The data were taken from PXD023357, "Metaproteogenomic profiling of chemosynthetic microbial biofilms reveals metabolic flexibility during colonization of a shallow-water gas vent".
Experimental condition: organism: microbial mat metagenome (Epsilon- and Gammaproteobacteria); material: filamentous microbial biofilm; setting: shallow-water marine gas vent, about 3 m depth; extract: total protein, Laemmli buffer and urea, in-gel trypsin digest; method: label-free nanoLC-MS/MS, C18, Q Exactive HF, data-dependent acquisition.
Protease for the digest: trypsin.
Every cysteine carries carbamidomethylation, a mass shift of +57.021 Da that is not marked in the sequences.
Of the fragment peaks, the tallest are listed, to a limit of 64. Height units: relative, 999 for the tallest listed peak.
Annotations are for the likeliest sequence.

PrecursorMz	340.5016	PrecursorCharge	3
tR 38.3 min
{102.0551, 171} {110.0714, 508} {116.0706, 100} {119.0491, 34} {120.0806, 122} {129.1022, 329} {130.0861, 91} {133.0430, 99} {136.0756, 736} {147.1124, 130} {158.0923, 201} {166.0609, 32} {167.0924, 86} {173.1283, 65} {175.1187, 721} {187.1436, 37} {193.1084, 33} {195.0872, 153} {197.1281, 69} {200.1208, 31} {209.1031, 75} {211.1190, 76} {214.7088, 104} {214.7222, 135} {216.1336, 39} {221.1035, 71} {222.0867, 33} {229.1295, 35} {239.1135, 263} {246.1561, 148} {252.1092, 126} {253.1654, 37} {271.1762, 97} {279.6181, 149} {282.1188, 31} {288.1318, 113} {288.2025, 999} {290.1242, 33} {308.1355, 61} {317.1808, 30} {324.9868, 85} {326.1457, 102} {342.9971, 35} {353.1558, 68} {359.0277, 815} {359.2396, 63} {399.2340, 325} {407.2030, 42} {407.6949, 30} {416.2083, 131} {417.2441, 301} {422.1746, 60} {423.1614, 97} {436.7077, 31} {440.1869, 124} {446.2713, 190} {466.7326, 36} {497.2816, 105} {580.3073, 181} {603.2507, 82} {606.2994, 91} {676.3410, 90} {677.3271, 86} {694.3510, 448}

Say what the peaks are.
102.0551 immonium E; 110.0714 immonium H; 136.0756 immonium Y; 158.0923 y1-17; 175.1187 y1; 200.1208 y3-18(2+); 211.1190 internal TH-28; 221.1035 internal TH-18; 239.1135 internal TH; 252.1092 internal HN; 271.1762 y2-17; 288.2025 y2; 308.1355 b3-18; 326.1457 b3; 353.1558 internal THN; 399.2340 y3-18; 407.2030 y6-18(2+); 407.6949 y6-17(2+); 416.2083 y6(2+); 417.2441 y3; 422.1746 b4-18; 423.1614 b4-17; 440.1869 b4; 466.7326 y7(2+); 580.3073 y4; 603.2507 b5; 676.3410 y5-18; 677.3271 y5-17; 694.3510 y5

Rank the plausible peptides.
1) STHNYELR: 0.99

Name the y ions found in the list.
y1, y2, y3, y4, y5, y6 and y7.